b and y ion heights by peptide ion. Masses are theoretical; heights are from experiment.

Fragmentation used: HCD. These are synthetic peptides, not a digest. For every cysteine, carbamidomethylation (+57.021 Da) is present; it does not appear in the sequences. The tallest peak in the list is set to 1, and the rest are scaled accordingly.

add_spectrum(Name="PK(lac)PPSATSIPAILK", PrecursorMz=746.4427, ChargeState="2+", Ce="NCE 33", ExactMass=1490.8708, mzs=[147.113, 260.197, 298.176, 373.281, 376.203, 395.229, 541.371, 549.332, 597.858, 654.455, 741.487, 751.398, 838.430, 842.535, 913.572, 951.515, 1000.604, 1097.656, 1119.604, 1194.709, 1232.688], intensities=[0.116, 0.134, 0.534, 0.030, 0.016, 0.010, 0.304, 0.157, 1.000, 0.018, 0.053, 0.015, 0.018, 0.060, 0.052, 0.037, 0.078, 0.194, 0.019, 0.808, 0.011], ann=["y1", "y2", "b2", "y3", "b7++", "b3", "y5", "y11++", "y12++", "y6", "y7", "b7", "b8", "y8", "y9", "b9", "y10", "y11", "b11", "y12", "b12"])

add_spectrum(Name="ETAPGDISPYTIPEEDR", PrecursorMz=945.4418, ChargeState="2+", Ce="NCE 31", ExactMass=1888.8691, mzs=[175.119, 231.098, 290.146, 302.135, 419.188, 456.209, 548.231, 571.236, 603.786, 645.284, 684.320, 758.368, 794.878, 830.397, 859.416, 1022.479, 1119.532, 1206.564, 1245.600, 1319.648, 1434.675, 1491.696, 1588.749, 1715.765], intensities=[0.303, 0.086, 0.097, 0.028, 0.036, 0.011, 0.019, 0.009, 0.049, 0.912, 0.038, 0.137, 0.187, 0.047, 0.086, 0.096, 1.000, 0.640, 0.017, 0.148, 0.052, 0.034, 0.089, 0.005], ann=["y1", "b2", "y2", "b3", "y3", "b5", "y4", "b6", "y10++", "y5", "b7", "y6", "y14++", "y15++", "y7", "y8", "y9", "y10", "b12", "y11", "y12", "y13", "y14", "b16"])

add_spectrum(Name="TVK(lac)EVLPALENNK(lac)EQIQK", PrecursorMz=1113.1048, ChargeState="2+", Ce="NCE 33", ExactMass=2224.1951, mzs=[147.113, 201.123, 275.171, 388.255, 401.239, 516.314, 530.282, 629.350, 645.357, 742.435, 839.487, 845.473, 910.524, 959.516, 1073.559, 1202.601, 1315.685, 1386.722, 1483.775, 1596.859, 1824.970], intensities=[0.125, 0.117, 0.062, 0.065, 0.647, 0.116, 0.581, 0.209, 0.141, 0.025, 0.017, 0.127, 0.023, 0.109, 0.162, 0.122, 0.085, 0.070, 1.000, 0.137, 0.027], ann=["y1", "b2", "y2", "y3", "b3", "y4", "b4", "b5", "y5", "b6", "b7", "y6", "b8", "y7", "y8", "y9", "y10", "y11", "y12", "y13", "y15"])

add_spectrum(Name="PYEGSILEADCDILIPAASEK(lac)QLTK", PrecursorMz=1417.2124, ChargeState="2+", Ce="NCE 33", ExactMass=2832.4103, mzs=[261.123, 390.166, 447.187, 489.303, 534.219, 647.304, 689.419, 760.388, 889.430, 905.494, 976.531, 1075.494, 1144.621, 1257.705, 1370.789], intensities=[0.165, 0.163, 0.127, 0.075, 0.137, 0.066, 0.133, 0.063, 0.063, 0.070, 0.077, 0.096, 1.000, 0.143, 0.105], ann=["b2", "b3", "b4", "y4", "b5", "b6", "y5", "b7", "b8", "y7", "y8", "b10", "y10", "y11", "y12"])

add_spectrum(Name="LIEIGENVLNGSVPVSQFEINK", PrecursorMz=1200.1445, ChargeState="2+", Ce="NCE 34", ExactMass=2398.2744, mzs=[147.113, 227.175, 261.156, 356.218, 374.240, 469.302, 503.282, 650.351, 655.366, 769.409, 778.409, 865.441, 868.477, 1061.563, 1160.631, 1247.663, 1304.684, 1418.727, 1531.812], intensities=[0.062, 0.507, 0.277, 0.392, 0.131, 0.049, 0.139, 0.228, 0.034, 0.065, 0.092, 0.285, 0.110, 1.000, 0.078, 0.055, 0.120, 0.074, 0.096], ann=["y1", "b2", "y2", "b3", "y3", "b4", "y4", "y5", "b6", "b7", "y6", "y7", "b8", "y9", "y10", "y11", "y12", "y13", "y14"])

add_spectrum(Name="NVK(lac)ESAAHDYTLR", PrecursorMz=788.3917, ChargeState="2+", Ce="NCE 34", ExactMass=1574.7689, mzs=[175.119, 214.119, 288.203, 389.251, 402.704, 414.235, 438.222, 473.741, 517.257, 543.277, 552.314, 581.778, 630.309, 667.341, 681.836, 701.336, 701.346, 731.370, 772.384, 804.400, 875.437, 909.442, 946.474, 1024.469, 1033.506, 1162.549, 1187.533, 1362.665], intensities=[0.190, 0.164, 0.058, 0.076, 0.053, 0.419, 0.021, 0.017, 0.114, 0.059, 0.482, 0.037, 0.019, 0.272, 0.386, 0.017, 0.017, 0.085, 0.018, 0.439, 0.438, 0.016, 0.349, 0.032, 0.929, 1.000, 0.019, 0.714], ann=["y1", "b2", "y2", "y3", "y6++", "b3", "y7++", "y8++", "y9++", "b4", "y4", "y10++", "b5", "y5", "y11++", "b12++", "b6", "y12++", "b7", "y6", "y7", "b8", "y8", "b9", "y9", "y10", "b10", "y11"])

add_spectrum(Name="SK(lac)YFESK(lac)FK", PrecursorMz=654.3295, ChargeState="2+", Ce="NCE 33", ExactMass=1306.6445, mzs=[147.113, 288.155, 294.181, 364.169, 451.219, 494.297, 581.277, 581.329, 610.814, 710.372, 727.330, 857.440, 1020.504], intensities=[0.088, 0.767, 0.139, 0.046, 0.211, 0.126, 0.026, 0.304, 0.015, 0.252, 0.051, 0.596, 1.000], ann=["y1", "b2", "y2", "b5++", "b3", "y3", "b8++", "y4", "y8++", "y5", "b5", "y6", "y7"])

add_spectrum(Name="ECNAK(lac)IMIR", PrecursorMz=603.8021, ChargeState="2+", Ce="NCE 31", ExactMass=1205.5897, mzs=[175.119, 288.203, 290.081, 366.725, 402.244, 419.243, 459.265, 475.161, 532.328, 732.444, 803.481, 917.524], intensities=[0.613, 0.328, 0.001, 0.034, 0.047, 0.814, 0.018, 0.001, 1.000, 0.749, 0.507, 0.819], ann=["y1", "y2", "b2", "y5++", "y6++", "y3", "y7++", "b4", "y4", "y5", "y6", "y7"])

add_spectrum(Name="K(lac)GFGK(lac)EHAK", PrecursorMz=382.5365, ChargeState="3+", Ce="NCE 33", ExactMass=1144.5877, mzs=[147.113, 178.108, 218.150, 258.145, 342.687, 355.209, 371.198, 405.213, 444.732, 473.243, 484.251, 684.367, 741.389], intensities=[0.708, 0.123, 0.282, 0.267, 0.090, 0.360, 0.106, 0.395, 0.209, 0.144, 0.292, 0.110, 1.000], ann=["y1", "y3++", "y2", "b2", "y5++", "y3", "y6++", "b3", "y7++", "y8++", "y4", "y5", "y6"])

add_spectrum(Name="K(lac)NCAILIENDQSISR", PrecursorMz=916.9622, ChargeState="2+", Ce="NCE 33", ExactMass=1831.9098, mzs=[175.119, 262.151, 315.166, 375.235, 410.201, 462.267, 590.326, 705.353, 819.396, 948.438, 1061.522, 1174.606, 1287.690, 1358.727], intensities=[0.108, 0.062, 0.357, 0.016, 0.036, 0.061, 0.213, 0.050, 0.199, 0.548, 0.626, 1.000, 0.398, 0.230], ann=["y1", "y2", "b2", "y3", "y7++", "y4", "y5", "y6", "y7", "y8", "y9", "y10", "y11", "y12"])

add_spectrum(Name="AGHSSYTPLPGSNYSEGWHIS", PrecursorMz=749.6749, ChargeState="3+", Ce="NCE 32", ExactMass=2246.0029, mzs=[110.071, 129.066, 219.134, 266.125, 352.654, 356.193, 401.180, 408.188, 440.189, 506.248, 534.759, 542.272, 590.257, 599.294, 603.252, 635.297, 667.294, 704.300, 716.828, 728.336, 760.344, 801.353, 815.368, 824.866, 914.437, 946.416, 947.934, 978.432, 991.450, 1068.511, 1071.487, 1092.474, 1155.543, 1179.506, 1236.528, 1269.586, 1333.581, 1543.718], intensities=[0.627, 0.078, 0.358, 0.200, 0.061, 0.353, 0.282, 0.043, 0.085, 0.032, 0.027, 0.007, 0.017, 0.282, 0.077, 0.101, 0.869, 1.000, 0.039, 0.138, 0.029, 0.232, 0.406, 0.029, 0.818, 0.017, 0.032, 0.284, 0.008, 0.052, 0.072, 0.046, 0.014, 0.022, 0.106, 0.029, 0.364, 0.045], ann=["H immonium", "b2", "y2", "b3", "b7++", "y3", "b8++", "y7++", "b5", "b10++", "b11++", "y4", "y10++", "y5", "b6", "b13++", "y12++", "b7", "b14++", "y6", "b15++", "b8", "y7", "b16++", "b9", "b18++", "y17++", "y8", "y18++", "b11", "b20++", "y9", "b12", "y10", "y11", "b13", "y12", "y14"])

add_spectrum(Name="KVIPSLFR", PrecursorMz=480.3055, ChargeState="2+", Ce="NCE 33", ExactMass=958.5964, mzs=[175.119, 228.171, 310.182, 322.187, 341.255, 522.303, 619.356, 732.440, 831.509], intensities=[0.256, 0.058, 0.081, 0.013, 0.104, 0.049, 1.000, 0.483, 0.237], ann=["y1", "b2", "y5++", "y2", "b3", "y4", "y5", "y6", "y7"])

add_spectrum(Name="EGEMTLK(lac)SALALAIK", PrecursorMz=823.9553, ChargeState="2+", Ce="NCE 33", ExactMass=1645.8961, mzs=[147.113, 187.071, 260.197, 316.114, 331.234, 444.318, 447.154, 493.816, 515.355, 548.202, 550.358, 628.439, 661.286, 699.476, 786.508, 861.402, 986.624, 1019.471, 1099.708, 1200.756, 1203.593, 1331.797], intensities=[0.275, 0.200, 0.238, 0.645, 0.344, 0.319, 0.045, 0.053, 0.286, 0.055, 0.027, 0.199, 0.049, 0.301, 1.000, 0.031, 0.911, 0.020, 0.505, 0.444, 0.013, 0.096], ann=["y1", "b2", "y2", "b3", "y3", "y4", "b4", "y9++", "y5", "b5", "y10++", "y6", "b6", "y7", "y8", "b7", "y9", "b9", "y10", "y11", "b11", "y12"])